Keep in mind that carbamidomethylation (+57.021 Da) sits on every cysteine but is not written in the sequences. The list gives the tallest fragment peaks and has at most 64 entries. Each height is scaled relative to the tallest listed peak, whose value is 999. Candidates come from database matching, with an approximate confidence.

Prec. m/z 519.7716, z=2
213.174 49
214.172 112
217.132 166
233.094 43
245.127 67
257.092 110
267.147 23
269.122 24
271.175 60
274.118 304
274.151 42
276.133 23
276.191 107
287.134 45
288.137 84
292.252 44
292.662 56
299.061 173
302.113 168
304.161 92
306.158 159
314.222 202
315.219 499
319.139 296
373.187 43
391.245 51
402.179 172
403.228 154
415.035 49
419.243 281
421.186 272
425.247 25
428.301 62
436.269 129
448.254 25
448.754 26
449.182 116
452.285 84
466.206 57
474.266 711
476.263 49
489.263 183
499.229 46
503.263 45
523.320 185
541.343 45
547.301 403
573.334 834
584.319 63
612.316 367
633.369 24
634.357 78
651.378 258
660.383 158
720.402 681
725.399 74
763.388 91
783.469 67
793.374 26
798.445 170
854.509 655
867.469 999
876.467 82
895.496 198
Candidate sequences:
#1 [Carbamyl]-QFFVAVER	very high, 99%
Molecular formula: C48H71N13O13
Calculated monoisotopic mass: 1037.5294 Da
Precursor error: -0.8 ppm
Protein: Eukaryotic initiation factor 4A-III (EIF4A3, P38919)
Position in protein: 253-260
Organism: Homo sapiens
Precursor neutral mass: 1037.529 Da
Fragment matches:
y2 304.16
y3 403.23
y4 474.27
y5 573.33
y6 720.40
y7 867.47
b2 319.14
b3 466.21
y2-NH3 287.13
b2-NH3 302.11
b3-NH3 449.18

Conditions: Sample organism: Homo sapiens. The sample was digested using trypsin. Fragmentation method: HCD.